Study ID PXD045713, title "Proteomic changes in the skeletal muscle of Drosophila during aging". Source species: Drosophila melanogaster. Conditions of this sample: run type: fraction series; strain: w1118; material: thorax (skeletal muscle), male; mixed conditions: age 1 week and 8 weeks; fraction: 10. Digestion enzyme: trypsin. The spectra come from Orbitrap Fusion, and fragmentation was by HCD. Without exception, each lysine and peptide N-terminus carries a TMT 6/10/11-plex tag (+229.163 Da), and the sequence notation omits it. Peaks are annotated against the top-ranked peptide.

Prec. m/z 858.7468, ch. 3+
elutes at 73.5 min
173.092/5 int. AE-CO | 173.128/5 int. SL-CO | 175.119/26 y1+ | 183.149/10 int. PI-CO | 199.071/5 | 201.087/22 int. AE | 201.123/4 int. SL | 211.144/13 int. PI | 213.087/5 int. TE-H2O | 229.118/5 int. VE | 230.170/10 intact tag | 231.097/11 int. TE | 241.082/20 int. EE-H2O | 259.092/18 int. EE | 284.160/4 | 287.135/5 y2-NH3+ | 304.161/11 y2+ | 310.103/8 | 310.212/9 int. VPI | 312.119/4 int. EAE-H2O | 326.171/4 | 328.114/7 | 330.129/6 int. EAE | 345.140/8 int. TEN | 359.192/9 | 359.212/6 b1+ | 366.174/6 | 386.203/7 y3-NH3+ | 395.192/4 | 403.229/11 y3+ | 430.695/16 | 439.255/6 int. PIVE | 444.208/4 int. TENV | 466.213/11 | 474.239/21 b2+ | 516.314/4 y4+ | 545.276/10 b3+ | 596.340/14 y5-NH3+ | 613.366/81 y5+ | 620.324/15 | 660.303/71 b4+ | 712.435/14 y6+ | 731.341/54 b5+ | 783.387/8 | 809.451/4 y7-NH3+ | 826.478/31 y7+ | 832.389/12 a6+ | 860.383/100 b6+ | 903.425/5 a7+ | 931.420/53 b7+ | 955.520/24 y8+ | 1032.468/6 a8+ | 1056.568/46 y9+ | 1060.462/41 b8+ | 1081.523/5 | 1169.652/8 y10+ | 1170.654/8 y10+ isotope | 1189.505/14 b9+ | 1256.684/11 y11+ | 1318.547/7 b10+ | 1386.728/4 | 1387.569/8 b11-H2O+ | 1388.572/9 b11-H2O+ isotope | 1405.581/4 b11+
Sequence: EDADAEAEEESLTENVPIVER (confidence 99%)
Mods: only the fixed ones
Calculated mass: 2573.2183 Da
Bond coverage: 20 of 20